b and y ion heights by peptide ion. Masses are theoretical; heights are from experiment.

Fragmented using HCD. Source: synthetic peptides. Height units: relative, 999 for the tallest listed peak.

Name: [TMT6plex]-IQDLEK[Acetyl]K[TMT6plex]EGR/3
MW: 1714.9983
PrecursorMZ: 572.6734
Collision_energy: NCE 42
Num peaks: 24
175.12 290 y1
232.14 659 y2
343.25 380 b1
359.72 20 y4²⁺
361.18 100 y3
444.78 240 y5²⁺
471.31 230 b2
509.30 50 y6²⁺
565.84 659 y7²⁺
586.34 999 b3
623.35 60 y8²⁺
678.42 110 b7²⁺
687.38 180 y9²⁺
699.42 140 b4
718.44 30 y4
742.94 80 b8²⁺
771.45 150 b9²⁺
828.47 160 b5
888.55 40 y5
998.57 60 b6
1017.59 30 y6
1130.67 30 y7
1245.70 40 y8
1373.76 10 y9

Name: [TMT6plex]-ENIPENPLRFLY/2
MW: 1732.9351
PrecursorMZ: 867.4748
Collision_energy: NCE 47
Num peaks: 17
182.08 20 y1
295.17 20 y2
359.21 549 b1
473.26 999 b2
586.34 649 b3
598.33 60 y4
646.86 30 b9²⁺
683.39 30 b4
711.42 10 y5
808.47 100 y6
812.44 200 b5
922.51 100 y7
926.48 220 b6
1051.56 10 y8
1148.61 110 y9
1261.69 10 y10
1375.74 20 y11

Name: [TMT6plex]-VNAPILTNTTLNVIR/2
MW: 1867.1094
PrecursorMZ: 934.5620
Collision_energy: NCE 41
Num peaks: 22
175.12 509 y1
288.20 70 y2
329.24 579 b1
387.27 60 y3
443.28 999 b2
501.31 60 y4
514.32 509 b3
611.37 110 b4
614.40 50 y5
715.45 80 y6
724.46 400 b5
816.49 70 y7
837.54 230 b6
930.54 80 y8
938.59 110 b7
1031.58 150 y9
1144.67 150 y10
1153.68 30 b9
1257.75 70 y11
1354.81 360 y12
1425.84 100 y13
1539.89 180 y14

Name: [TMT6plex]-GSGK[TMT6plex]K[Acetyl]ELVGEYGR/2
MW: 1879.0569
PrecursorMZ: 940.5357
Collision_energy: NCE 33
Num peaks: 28
175.12 420 y1
232.14 120 y2
287.19 170 b1
374.22 120 b2
395.20 999 y3
431.25 60 b3
524.25 70 y4
544.33 190 b6²⁺
581.27 430 y5
600.87 210 b7²⁺
650.41 280 b8²⁺
678.92 100 b9²⁺
680.34 170 y6
725.42 30 y10²⁺
743.44 360 b10²⁺
753.93 80 y11²⁺
788.50 170 b4
793.42 380 y7
797.44 80 y12²⁺
824.97 130 b11²⁺
853.48 230 b12²⁺
958.61 150 b5
1087.65 270 b6
1092.57 100 y9
1200.74 140 b7
1299.80 120 b8
1485.87 130 b10
1705.95 100 b12

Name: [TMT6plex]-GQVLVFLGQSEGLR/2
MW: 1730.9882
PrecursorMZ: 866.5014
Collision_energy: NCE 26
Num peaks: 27
175.12 420 y1
287.19 200 b1
288.20 30 y2
345.22 749 y3
415.25 500 b2
474.27 70 y4
514.32 729 b3
561.30 110 y5
627.40 719 b4
689.36 80 y6
723.41 40 y13²⁺
726.47 999 b5
746.38 500 y7
859.46 360 y8
873.54 360 b6
986.62 480 b7
1006.53 779 y9
1043.65 110 b8
1105.60 470 y10
1171.70 110 b9
1218.68 470 y11
1258.74 60 b10
1317.75 210 y12
1387.78 300 b11
1444.80 60 b12
1445.81 110 y13
1557.88 140 b13

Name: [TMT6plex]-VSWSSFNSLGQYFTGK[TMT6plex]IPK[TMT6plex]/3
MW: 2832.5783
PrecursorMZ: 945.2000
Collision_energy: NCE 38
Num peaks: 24
329.24 350 b1
376.28 260 y1
416.27 210 b2
472.34 70 y4²⁺
473.33 999 y2
500.85 120 y5²⁺
551.37 110 y6²⁺
586.41 110 y3
602.35 130 b3
624.91 140 y7²⁺
689.38 140 b4
706.44 100 y8²⁺
776.41 160 b5
798.98 110 y10²⁺
899.04 60 y12²⁺
923.48 130 b6
1000.69 110 y5
1037.53 90 b7
1101.74 130 y6
1124.59 240 b16²⁺
1209.66 60 y17²⁺
1248.81 100 y7
1253.18 70 y18²⁺
1422.72 70 b11

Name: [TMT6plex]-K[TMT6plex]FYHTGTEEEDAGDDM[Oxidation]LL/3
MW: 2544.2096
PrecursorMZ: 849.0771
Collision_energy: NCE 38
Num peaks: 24
132.10 51 y1
245.19 320 y2
294.22 64 b1²⁺
367.75 141 b2²⁺
392.22 64 y3
449.28 333 b3²⁺
517.81 986 b4²⁺
568.34 449 b5²⁺
587.43 346 b1
596.85 423 b6²⁺
647.37 372 b7²⁺
711.89 820 b8²⁺
734.50 218 b2
776.41 641 b9²⁺
840.94 474 b10²⁺
897.56 256 b3
898.45 999 b11²⁺
933.97 167 b12²⁺
962.48 90 b13²⁺
1019.99 141 b14²⁺
1034.62 179 b4
1077.51 243 b15²⁺
1135.67 38 b5
1192.69 26 b6

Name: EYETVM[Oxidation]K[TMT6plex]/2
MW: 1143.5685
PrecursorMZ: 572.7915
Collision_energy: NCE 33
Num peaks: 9
293.11 180 b2
362.22 60 y4²⁺
376.28 460 y1
422.16 60 b3
426.74 20 y5²⁺
523.31 999 y2
622.38 300 y3
723.43 370 y4
852.47 130 y5

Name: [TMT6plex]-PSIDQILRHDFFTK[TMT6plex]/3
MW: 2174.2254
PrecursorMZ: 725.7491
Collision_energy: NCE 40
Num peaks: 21
376.28 999 y1
414.26 164 b2
477.32 397 y2
527.34 123 b3
576.85 137 b8²⁺
624.39 315 y3
642.37 725 b4
702.89 370 b10²⁺
703.41 342 y9²⁺
767.44 479 y10²⁺
770.42 424 b5
771.46 684 y4
776.43 96 b11²⁺
824.95 68 y11²⁺
883.51 287 b6
886.49 287 y5
925.01 68 y13²⁺
996.59 178 b7
1023.55 246 y6
1179.65 110 y7
1292.73 137 y8

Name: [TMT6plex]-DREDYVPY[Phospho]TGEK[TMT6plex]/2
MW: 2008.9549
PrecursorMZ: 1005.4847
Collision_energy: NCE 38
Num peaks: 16
345.20 150 b1
376.28 579 y1
501.30 180 b2
505.32 130 y2
562.34 270 y3
630.34 130 b3
663.39 170 y4
745.37 999 b4
833.39 110 y11²⁺
908.43 340 b5
1003.47 709 y6
1007.50 380 b6
1102.54 90 y7
1265.60 100 y8
1509.67 30 y10
1634.69 30 b11